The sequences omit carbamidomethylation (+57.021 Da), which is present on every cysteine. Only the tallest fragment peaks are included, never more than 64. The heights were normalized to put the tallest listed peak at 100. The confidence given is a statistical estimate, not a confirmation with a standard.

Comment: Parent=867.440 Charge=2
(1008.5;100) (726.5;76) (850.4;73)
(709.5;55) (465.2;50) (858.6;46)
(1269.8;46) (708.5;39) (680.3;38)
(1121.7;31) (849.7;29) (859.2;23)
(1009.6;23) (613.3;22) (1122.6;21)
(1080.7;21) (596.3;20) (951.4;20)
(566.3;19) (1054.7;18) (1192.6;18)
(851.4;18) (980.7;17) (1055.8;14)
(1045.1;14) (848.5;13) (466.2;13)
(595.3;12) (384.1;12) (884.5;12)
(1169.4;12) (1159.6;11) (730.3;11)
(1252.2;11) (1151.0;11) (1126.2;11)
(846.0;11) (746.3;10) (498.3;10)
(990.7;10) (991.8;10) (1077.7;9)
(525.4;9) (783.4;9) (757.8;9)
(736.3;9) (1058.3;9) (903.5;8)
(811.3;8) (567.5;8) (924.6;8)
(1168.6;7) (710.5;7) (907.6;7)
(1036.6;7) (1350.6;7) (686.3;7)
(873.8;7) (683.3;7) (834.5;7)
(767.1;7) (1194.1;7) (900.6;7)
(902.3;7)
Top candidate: VNLGGTAIGTGINTPEGY [firm]
PTMs: none; Molecular formula: C75H120N20O27; Share of listed intensity explained: 70%; Bonds covered: 9 of 17; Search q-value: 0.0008; Taxon: Cutibacterium granulosum; Residues whose order the peaks leave open: V1-G4, G5-T6, G11-I12, P15-Y18
Fragment ions:
465.2: y4
566.3: y5 +T
680.3: y6 +N
850.4: y8 +GI
951.4: y9 +T
1008.5: y10 +G
1121.7: y11 +I
1192.6: y12 +A
1350.6: y14 +GT
384.1: b4
613.3: b7 +GTA
726.5: b8 +I
783.4: b9 +G
884.5: b10 +T
1054.7: b12 +GI
1168.6: b13 +N
1269.8: b14 +T
595.3: b7-H2O
596.3: b7-NH3
708.5: b8-H2O
709.5: b8-NH3
924.6: b11-NH3
1036.6: b12-H2O
858.6: precursor-H2O^2
466.2: y4 M+1
710.5: b8-NH3 M+1
851.4: y8 M+1
1009.6: y10 M+1
1055.8: b12 M+1
1122.6: y11 M+1

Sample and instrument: Sample: Cutibacterium granulosum DSM 20700. The protease here was trypsin. MS/MS on Orbitrap Fusion Lumos, fragmentation by CID. Fragment tolerance: 0.5 m/z.